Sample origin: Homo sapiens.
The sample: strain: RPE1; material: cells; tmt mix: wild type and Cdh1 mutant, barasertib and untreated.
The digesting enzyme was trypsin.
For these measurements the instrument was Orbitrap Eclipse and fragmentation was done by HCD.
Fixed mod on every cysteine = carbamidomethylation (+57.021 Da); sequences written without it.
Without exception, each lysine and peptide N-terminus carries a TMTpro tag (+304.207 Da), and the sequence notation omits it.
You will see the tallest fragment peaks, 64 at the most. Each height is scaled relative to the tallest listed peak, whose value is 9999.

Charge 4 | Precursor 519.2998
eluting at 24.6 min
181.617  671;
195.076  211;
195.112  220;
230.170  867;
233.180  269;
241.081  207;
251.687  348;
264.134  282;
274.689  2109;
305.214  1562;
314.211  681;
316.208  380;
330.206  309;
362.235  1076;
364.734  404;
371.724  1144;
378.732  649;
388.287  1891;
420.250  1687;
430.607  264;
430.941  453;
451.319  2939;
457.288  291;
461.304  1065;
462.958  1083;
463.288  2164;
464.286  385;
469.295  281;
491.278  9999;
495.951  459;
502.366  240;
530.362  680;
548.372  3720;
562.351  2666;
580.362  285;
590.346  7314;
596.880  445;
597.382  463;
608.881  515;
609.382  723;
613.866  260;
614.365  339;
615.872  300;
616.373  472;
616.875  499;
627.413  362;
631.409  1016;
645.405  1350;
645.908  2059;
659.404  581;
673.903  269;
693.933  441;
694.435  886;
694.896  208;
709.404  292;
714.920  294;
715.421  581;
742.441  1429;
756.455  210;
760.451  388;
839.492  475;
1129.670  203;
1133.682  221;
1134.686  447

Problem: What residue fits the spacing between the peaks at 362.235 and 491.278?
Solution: A difference of 129.043 is observed; it matches glutamate (E), residue mass 129.043.

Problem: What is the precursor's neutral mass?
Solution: 2073.170 Da [(m/z − 1.00728) × 4].

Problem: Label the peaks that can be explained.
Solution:
| m/z | ion |
|---|---|
| 451.32 | y1 +K |
| 548.37 | y2 +P |
| 274.69 | y2++ |
| 362.24 | b1 +G |
| 491.28 | b2 +E |
| 590.35 | b3 +V |
| 608.88 | b6++ +PPK |
| 530.36 | y2-H2O |
| 631.41 | y3-H3PO4 |
| 316.21 | y3-H3PO4++ |
| 760.45 | y4-H3PO4 |
| 596.88 | y5-H3PO4++ |
| 645.41 | y6-H3PO4++ |
| 693.93 | y7-H3PO4++ |
| 714.92 | b8-H3PO4++ |
| 562.35 | a3 |
| 195.11 | PP internal |
| 627.41 | PPK internal |
| 659.40 | PKE internal |
| 756.46 | PPKE internal |
| 305.21 | tag ion |
| 597.38 | y5-H3PO4++ M+1 |
| 609.38 | b6++ M+1 |
| 645.91 | y6-H3PO4++ M+1 |

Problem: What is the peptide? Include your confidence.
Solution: GEVPPKET(ph)PK
P(correct): 99%